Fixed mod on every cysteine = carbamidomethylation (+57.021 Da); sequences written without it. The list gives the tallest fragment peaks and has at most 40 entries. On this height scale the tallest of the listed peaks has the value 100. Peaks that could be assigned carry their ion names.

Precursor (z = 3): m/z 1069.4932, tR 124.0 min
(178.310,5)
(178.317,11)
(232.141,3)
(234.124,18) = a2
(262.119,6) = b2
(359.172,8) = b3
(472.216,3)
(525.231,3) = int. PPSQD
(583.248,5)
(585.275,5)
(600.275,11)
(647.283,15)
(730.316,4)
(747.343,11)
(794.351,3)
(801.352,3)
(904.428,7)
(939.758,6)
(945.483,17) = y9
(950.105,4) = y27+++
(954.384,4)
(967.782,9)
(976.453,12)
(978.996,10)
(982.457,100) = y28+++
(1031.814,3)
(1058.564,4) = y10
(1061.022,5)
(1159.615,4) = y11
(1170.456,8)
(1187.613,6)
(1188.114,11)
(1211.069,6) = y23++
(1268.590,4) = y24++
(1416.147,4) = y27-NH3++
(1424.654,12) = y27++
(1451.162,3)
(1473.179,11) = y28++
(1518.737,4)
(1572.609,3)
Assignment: NFPPSQDASGDLYTTSSQLTLPATQCLAGK plus a calcium ion in place of two protons (+37.947 Da), site not determined
Estimated confidence: toss-up
Neutral mass: 3205.458 Da

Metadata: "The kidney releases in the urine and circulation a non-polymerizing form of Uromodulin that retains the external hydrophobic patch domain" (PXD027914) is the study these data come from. The specimen is from Homo sapiens. Digest: trypsin. Fragmentation | HCD.